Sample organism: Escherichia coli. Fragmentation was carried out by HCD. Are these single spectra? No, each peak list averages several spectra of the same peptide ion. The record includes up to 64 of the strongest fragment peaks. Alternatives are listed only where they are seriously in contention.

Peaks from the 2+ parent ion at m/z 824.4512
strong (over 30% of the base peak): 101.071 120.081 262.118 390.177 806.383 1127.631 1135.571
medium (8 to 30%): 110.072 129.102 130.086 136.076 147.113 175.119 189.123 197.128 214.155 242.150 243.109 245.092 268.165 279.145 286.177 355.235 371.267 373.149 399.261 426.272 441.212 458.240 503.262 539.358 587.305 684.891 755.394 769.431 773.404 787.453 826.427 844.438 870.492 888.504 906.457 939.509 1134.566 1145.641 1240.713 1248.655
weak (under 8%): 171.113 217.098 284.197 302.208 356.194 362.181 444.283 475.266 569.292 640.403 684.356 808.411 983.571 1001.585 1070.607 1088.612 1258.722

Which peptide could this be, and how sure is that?
  FNQIGSLTETLAAIK[Acetyl] | 99%

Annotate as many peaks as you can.
b3+ 390.18 | immonium F 120.08 | immonium Q 101.07 | b2+ 262.12 | y11-H2O+ 1127.63 | y11+ 1145.64 | internal NQ 243.11 | internal TLA-H2O 268.17 | b3-NH3+ 373.15 | y3-H2O+ 355.24 | internal TLA 286.18 | y8+ 888.50 | internal QI-CO 214.16 | y8-H2O+ 870.49 | b4+ 503.26 | y1+ 189.12 | y13-H2O++ 684.89 | y4-H2O+ 426.27 | internal QI 242.15 | y12-H2O+ 1240.71 | b2-NH3+ 245.09 | y7+ 787.45 | y1-H2O+ 171.11 | a3+ 362.18 | y6-H2O+ 640.40 | a4+ 475.27 | y12+ 1258.72 | internal NQI 356.19 | y10+ 1088.61 | y4+ 444.28 | y2+ 302.21 | y2-H2O+ 284.20 | y9-H2O+ 983.57 | y10-H2O+ 1070.61 | y9+ 1001.59

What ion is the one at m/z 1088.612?
m/z: 1088.612 | Ion: y10+ | Description: the last 10 residues (SLTETLAAIK), charge 1+